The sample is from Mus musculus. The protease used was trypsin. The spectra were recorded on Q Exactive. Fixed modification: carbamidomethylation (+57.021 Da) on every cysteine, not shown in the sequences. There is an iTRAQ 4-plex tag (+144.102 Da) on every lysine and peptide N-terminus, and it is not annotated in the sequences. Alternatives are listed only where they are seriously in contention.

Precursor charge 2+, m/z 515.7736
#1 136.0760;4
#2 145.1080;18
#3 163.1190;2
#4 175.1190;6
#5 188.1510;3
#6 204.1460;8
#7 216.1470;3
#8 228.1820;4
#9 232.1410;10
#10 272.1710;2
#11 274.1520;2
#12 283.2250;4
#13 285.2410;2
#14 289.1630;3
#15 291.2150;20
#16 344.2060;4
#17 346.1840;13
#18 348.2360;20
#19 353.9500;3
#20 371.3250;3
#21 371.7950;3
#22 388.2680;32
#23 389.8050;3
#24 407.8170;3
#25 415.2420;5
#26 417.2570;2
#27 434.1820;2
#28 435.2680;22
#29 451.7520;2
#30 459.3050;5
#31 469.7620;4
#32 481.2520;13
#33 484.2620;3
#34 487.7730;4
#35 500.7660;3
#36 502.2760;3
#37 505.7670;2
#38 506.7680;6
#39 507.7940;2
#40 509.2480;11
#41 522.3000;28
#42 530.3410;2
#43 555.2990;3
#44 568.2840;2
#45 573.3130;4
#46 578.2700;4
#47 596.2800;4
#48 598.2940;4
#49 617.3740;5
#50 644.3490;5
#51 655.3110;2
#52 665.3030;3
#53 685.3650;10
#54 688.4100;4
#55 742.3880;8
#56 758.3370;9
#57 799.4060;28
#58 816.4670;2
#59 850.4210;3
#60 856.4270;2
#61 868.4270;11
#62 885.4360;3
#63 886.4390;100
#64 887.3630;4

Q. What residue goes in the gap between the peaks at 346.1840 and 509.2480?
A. The observed gap, 163.0640, agrees with the residue mass of tyrosine (Y), 163.0633.

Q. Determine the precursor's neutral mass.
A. Neutral mass = 2 × (m/z − 1.00728) = 1029.533 Da.

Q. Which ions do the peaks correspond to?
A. 136.0760 = imm. Y, 145.1080 = cleaved tag, 204.1460 = a1, 232.1410 = b1, 289.1630 = b2, 291.2150 = y1, 346.1840 = b3, 348.2360 = y2, 417.2570 = y3-H2O, 435.2680 = y3, 481.2520 = a4, 506.7680 = p-H2O(2+), 509.2480 = b4, 522.3000 = y4, 568.2840 = a5, 578.2700 = b5-H2O, 596.2800 = b5, 665.3030 = b6-H2O, 685.3650 = y5, 742.3880 = y6, 799.4060 = y7

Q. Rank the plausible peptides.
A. SGGYSSGK, 99%

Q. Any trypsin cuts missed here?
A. Zero missed sites.

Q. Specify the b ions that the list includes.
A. b1, b2, b3, b4 and b5.

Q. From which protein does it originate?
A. Protein disulfide-isomerase A6 (Pdia6, Q922R8), residues 143 to 150.

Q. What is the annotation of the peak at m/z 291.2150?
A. Ion: y1. m/z: 291.2150. Corresponds to the last residue (K), charge 1+.